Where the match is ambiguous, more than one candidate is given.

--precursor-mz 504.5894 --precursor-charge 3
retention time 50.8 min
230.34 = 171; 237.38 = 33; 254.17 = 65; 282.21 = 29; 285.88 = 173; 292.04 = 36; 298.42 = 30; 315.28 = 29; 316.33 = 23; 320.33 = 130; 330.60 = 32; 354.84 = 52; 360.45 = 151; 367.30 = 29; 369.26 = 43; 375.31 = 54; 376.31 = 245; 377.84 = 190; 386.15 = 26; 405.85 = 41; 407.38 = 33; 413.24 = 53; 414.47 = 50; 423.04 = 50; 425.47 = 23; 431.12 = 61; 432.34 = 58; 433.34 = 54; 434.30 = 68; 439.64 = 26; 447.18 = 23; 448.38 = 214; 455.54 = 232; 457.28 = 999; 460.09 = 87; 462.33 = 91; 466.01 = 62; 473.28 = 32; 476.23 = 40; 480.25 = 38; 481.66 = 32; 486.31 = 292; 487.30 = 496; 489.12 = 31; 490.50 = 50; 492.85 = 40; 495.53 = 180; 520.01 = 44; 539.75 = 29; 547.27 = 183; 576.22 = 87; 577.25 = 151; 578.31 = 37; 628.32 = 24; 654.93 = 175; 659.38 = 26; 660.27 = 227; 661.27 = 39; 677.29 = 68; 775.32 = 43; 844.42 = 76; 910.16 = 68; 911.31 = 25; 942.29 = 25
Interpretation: [TMT6plex]-MADLDS[Phospho]PPK[TMT6plex]
Estimated confidence: 99%
Mods: a TMT 6/10/11-plex tag on the N-terminus, phosphorylation on S6 and a TMT 6/10/11-plex tag on K9
Calculated mass: 1510.7508 Da
Precursor mass error: -2.9 ppm
Backbone bonds with an ion: 7 of 8
Observed mass: 1510.746 Da
Order taken from the database: A2-D3
Labelled peaks: y1 (376.31), y2 (473.28), y3^2+ (285.88), y4^2+ (369.26), y8^2+ (576.22), b3 (547.27), b4 (660.27), b5 (775.32), b6 (942.29), y4-H3PO4^2+ (320.33), y5-H3PO4^2+ (377.84), y6-H3PO4^2+ (434.30), b6-H3PO4 (844.42), b4 isotope (661.27)

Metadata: Species of origin: Homo sapiens. Protein digestion was performed with trypsin. Measured on Orbitrap Fusion Lumos (CID). Expect fragment mass errors of up to 0.5 m/z.